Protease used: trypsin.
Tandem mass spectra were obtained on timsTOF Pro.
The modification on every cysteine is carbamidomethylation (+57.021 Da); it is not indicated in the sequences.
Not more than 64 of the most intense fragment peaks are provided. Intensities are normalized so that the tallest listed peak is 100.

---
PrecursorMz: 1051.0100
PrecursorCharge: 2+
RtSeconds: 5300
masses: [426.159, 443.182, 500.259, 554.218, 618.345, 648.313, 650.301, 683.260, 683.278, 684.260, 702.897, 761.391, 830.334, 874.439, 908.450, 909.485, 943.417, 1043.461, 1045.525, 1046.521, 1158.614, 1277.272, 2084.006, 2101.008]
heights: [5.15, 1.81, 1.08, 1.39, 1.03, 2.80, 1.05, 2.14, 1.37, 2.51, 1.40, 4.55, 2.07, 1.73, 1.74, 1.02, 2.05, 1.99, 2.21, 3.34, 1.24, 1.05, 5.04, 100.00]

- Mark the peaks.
  648.313 y5, 761.391 y6, 908.450 y7, 1045.525 y8, 1158.614 y9, 426.159 b4, 554.218 b5, 683.260 b6, 830.334 b7, 943.417 b8, 2101.008 parent

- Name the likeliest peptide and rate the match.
  [Gln->pyro-Glu]-QQDAQEFLLHFINMVER (prob. 99%)

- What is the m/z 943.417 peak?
  The ion observed at m/z 943.417 is b8. It represents the first 8 residues (QQDAQEFL), charge 1+.

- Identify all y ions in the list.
  y5, y6, y7, y8 and y9.

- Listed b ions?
  b4, b5, b6, b7 and b8.

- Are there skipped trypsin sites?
  No site was missed.